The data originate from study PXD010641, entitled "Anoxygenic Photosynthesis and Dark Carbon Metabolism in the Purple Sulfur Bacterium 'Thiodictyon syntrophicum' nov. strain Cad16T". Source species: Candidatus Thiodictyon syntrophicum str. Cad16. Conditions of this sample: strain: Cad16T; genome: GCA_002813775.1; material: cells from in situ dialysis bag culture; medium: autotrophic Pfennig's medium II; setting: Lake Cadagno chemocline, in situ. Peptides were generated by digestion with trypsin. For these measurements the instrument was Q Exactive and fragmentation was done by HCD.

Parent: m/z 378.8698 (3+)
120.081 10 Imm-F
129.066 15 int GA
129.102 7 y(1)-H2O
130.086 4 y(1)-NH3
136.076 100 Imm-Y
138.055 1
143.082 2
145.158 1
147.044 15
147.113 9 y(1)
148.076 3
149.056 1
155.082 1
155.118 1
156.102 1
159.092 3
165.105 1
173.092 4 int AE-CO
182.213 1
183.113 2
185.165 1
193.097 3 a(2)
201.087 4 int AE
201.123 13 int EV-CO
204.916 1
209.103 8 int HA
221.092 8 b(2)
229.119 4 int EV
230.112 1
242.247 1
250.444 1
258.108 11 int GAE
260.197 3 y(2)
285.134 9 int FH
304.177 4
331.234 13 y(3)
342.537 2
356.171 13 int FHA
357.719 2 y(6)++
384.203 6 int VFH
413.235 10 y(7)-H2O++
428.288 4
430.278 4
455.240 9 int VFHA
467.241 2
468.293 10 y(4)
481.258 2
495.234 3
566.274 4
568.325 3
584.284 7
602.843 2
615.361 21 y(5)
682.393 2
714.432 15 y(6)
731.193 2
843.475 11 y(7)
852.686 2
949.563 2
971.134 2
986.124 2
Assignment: YGAEVFHALK
Reliability: 99%
Close rivals: -
Elemental formula: C54H79N13O14
Calculated monoisotopic mass: 1133.5869 Da
Error: +0.6 ppm
Bonds covered: 8 of 9
Taxon: Candidatus Thiodictyon
Neutral mass: 1133.588 Da